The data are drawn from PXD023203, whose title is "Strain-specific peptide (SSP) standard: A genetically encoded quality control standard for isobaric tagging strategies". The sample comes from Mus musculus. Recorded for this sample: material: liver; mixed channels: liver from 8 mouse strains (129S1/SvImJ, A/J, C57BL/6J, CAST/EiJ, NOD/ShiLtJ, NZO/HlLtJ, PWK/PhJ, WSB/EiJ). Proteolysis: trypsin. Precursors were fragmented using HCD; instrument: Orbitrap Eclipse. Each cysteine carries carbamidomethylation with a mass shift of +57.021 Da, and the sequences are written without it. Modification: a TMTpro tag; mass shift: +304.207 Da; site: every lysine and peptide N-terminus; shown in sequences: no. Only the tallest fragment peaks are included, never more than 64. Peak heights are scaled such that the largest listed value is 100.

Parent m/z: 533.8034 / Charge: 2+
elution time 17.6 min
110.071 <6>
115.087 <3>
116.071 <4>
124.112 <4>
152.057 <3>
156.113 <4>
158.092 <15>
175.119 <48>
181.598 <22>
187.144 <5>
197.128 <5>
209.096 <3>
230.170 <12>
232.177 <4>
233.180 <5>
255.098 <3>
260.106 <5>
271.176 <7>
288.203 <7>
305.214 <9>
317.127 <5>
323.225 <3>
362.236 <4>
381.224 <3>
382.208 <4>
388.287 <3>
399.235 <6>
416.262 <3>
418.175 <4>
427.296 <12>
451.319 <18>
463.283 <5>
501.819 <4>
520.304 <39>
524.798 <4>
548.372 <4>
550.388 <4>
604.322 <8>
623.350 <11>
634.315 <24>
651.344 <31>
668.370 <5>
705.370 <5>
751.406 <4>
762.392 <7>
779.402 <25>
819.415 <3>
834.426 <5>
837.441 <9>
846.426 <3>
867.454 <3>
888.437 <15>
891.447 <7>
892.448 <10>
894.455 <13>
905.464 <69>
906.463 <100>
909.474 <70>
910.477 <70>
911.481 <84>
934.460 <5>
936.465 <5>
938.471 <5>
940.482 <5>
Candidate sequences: {"GTGMQIR": "confident"}
Mods: only the fixed ones; Precursor error: -0.3 ppm; Matched intensity: 26%; Backbone bonds with an ion: 6 of 6; Protein: DnaJ homolog subfamily A member 1 (Dnaja1, P63037); Residues: 155-161; Taxon: Mus musculus; Neutral mass: 1065.592 Da; Residues whose order the peaks leave open: none
Annotated peaks:
y(1)-NH3+ 158.092
y(1)+ 175.119
y(2)-NH3+ 271.176
y(2)+ 288.203
whole tag 305.214
internal GMQ 317.127
b(1)+ 362.236
y(3)-NH3+ 399.235
y(3)+ 416.262
internal TGMQ 418.175
b(2)+ 463.283
b(3)+ 520.304
precursor-H2O++ 524.798
y(5)+ 604.322
a(4)+ 623.350
b(4)+ 651.344
y(6)+ 705.370
a(5)+ 751.406
b(5)+ 779.402